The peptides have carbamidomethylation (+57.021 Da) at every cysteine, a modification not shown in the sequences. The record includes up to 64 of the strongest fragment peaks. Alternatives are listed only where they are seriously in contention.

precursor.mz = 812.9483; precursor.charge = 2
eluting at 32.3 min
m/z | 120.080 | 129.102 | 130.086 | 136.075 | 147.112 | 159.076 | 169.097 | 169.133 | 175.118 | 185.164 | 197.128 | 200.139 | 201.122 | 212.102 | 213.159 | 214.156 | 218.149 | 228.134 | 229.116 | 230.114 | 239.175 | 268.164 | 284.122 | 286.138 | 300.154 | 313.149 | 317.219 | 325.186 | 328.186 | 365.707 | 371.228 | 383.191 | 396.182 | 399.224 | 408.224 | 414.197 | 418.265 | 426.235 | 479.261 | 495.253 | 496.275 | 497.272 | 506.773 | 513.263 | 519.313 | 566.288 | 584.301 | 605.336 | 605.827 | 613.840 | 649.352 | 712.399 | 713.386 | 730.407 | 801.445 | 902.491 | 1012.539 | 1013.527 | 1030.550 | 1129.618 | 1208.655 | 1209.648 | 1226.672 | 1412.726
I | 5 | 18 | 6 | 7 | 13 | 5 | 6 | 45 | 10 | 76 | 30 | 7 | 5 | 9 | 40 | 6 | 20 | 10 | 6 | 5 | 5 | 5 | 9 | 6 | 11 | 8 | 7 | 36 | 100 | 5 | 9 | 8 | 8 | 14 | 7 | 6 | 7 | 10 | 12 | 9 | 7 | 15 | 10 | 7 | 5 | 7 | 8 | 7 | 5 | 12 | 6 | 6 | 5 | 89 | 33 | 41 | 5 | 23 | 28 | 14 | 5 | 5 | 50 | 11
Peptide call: VIDAPVQTAPNTTVAK
How sure: 0.99
Theoretical neutral mass: 1623.8832 Da | Bonds covered: 13 of 15 | Source protein: Uncharacterized protein (PHATRDRAFT_49838, B7GC08) | Protein positions: 238-253 | Observed mass: 1623.882 Da
Assigned peaks: 129.102 y(1)-H2O, 130.086 y(1)-NH3, 147.112 y(1), 169.097 internal AP, 169.133 internal PV-CO, 185.164 a(2), 197.128 internal PV, 200.139 y(2)-H2O, 201.122 y(2)-NH3, 212.102 internal PN, 213.159 b(2), 218.149 y(2), 228.134 internal VQ, 229.116 internal ID, 230.114 internal QT, 268.164 internal APV, 284.122 internal DAP, 300.154 internal IDA, 313.149 internal PNT, 317.219 y(3), 325.186 internal PVQ, 328.186 b(3), 371.228 a(4), 383.191 internal DAPV, 399.224 b(4), 414.197 internal PNTT, 418.265 y(4), 426.235 internal PVQT, 496.275 b(5), 497.272 internal PVQTA, 506.773 y(10)-H2O²⁺, 513.263 internal PNTTV, 519.313 y(5), 584.301 internal PNTTVA, 613.840 y(12)²⁺, 649.352 y(13)²⁺, 712.399 y(7)-H2O, 713.386 y(7)-NH3, 730.407 y(7), 801.445 y(8), 902.491 y(9), 1012.539 y(10)-H2O, 1013.527 y(10)-NH3, 1030.550 y(10), 1129.618 y(11), 1208.655 y(12)-H2O, 1209.648 y(12)-NH3, 1226.672 y(12), 1412.726 y(14)

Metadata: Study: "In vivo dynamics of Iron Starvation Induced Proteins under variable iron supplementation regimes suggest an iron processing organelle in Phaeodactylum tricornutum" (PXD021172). The biological source of the sample is Phaeodactylum tricornutum. Conditions of this sample: material: cells. The proteins had been digested by trypsin. Acquired on Q Exactive Plus.